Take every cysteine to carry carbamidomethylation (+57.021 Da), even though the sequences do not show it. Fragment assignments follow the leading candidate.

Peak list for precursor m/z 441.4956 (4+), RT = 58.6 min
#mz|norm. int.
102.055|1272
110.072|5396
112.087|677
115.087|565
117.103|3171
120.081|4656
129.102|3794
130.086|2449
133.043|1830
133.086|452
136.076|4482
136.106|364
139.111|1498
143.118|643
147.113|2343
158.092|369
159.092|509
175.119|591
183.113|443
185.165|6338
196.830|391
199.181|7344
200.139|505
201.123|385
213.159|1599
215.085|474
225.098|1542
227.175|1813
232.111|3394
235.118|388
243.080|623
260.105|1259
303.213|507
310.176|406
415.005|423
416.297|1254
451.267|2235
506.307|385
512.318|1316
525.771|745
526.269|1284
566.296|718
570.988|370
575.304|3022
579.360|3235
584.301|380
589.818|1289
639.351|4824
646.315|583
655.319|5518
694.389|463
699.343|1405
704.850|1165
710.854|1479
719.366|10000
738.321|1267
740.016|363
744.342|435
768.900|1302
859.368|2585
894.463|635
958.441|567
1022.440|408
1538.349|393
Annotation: 147.11 = y1 | 303.21 = y2 | 416.30 = y3 | 579.36 = y4 | 694.39 = y5 | 894.46 = y7 | 589.82 = y9++ | 639.35 = y10++ | 719.37 = y11++ | 768.90 = y12++ | 227.18 = b2 | 129.10 = y1-H2O | 130.09 = y1-NH3 | 200.14 = y3-NH3++ | 710.85 = y11-NH3++ | 199.18 = a2 | 102.06 = immonium E | 112.09 = immonium R-NH3 | 133.04 = immonium C(cam) | 136.08 = immonium Y
Putative peptide: ILVCVQRAEDYLRK 99%
Precursor mass error: -1.5 ppm | Cleavages seen: 10 of 13 | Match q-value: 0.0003 | Taxon: Mus musculus

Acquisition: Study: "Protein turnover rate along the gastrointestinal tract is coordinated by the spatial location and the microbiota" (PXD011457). Taxon: Mus musculus. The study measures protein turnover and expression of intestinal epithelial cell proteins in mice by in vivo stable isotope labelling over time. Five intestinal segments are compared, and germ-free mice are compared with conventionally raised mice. Epithelial cells were lysed in boiling SDS buffer, digested with LysC by FASP and fractionated by SAX into pH fractions. Mucus samples were prepared by FASP with guanidinium chloride. Analysis was by nanoLC-MS/MS on a Q Exactive. Fragmentation technique: HCD.